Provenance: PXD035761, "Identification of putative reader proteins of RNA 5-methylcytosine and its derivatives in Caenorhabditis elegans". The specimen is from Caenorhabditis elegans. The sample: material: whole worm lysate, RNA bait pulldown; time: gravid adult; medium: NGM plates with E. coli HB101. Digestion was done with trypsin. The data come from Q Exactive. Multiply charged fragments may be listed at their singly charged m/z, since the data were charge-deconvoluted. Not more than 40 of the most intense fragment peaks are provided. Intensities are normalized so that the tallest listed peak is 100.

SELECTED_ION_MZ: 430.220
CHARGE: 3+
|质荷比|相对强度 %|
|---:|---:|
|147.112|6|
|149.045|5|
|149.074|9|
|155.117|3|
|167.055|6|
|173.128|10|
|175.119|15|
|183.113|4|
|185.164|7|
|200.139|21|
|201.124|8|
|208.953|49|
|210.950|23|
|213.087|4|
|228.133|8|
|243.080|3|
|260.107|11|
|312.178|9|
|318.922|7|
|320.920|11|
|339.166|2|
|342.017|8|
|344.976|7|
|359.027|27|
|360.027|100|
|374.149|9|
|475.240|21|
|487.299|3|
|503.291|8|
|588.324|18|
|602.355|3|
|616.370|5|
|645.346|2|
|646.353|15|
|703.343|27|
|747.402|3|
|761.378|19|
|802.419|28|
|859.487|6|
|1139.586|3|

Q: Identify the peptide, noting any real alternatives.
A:
* MQNIVDIYHR, 99%

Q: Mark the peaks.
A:
802.419,y6
475.240,y3
588.324,y4
175.119,y1
260.107,b2
312.178,y2
374.149,b3
1139.586,y9-H2O
243.080,b2-NH3